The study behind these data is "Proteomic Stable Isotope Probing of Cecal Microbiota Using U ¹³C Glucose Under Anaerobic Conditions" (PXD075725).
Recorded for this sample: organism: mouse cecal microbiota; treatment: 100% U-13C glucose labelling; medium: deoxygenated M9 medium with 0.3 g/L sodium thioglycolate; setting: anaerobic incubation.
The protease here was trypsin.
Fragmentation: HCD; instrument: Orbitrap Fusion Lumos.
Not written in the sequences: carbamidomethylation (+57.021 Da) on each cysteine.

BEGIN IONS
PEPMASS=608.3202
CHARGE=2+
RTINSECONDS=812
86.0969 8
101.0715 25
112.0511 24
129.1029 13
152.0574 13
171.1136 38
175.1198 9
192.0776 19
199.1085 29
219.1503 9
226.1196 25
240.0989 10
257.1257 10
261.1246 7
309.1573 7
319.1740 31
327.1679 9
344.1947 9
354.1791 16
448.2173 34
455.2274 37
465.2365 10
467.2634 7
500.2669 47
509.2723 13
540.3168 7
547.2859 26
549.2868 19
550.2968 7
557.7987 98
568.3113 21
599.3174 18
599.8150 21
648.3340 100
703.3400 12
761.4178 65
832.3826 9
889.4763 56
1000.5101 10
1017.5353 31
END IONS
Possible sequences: {"TPQQITVEGSR": 0.99}
Modified residues: none
Chemical formula: C50H86N16O19
Precursor error: +0.3 ppm
Precursor neutral mass: 1214.626 Da
What each peak is:
m/z 175.1198: y1
m/z 319.1740: y3
m/z 448.2173: y4
m/z 547.2859: y5
m/z 648.3340: y6
m/z 761.4178: y7
m/z 889.4763: y8
m/z 1017.5353: y9
m/z 509.2723: y9(2+)
m/z 557.7987: y10(2+)
m/z 199.1085: b2
m/z 327.1679: b3
m/z 455.2274: b4
m/z 568.3113: b5
m/z 1000.5101: y9-NH3
m/z 500.2669: y9-H2O(2+)
m/z 549.2868: y10-NH3(2+)
m/z 309.1573: b3-H2O
m/z 550.2968: b5-H2O
m/z 171.1136: a2
m/z 540.3168: a5
m/z 599.3174: prec-H2O(2+)
m/z 599.8150: prec-NH3(2+)
m/z 226.1196: int(PQ)
m/z 257.1257: int(QQ)
m/z 354.1791: int(PQQ)
m/z 467.2634: int(PQQI)
m/z 86.0969: Imm-L/I
m/z 101.0715: Imm-Q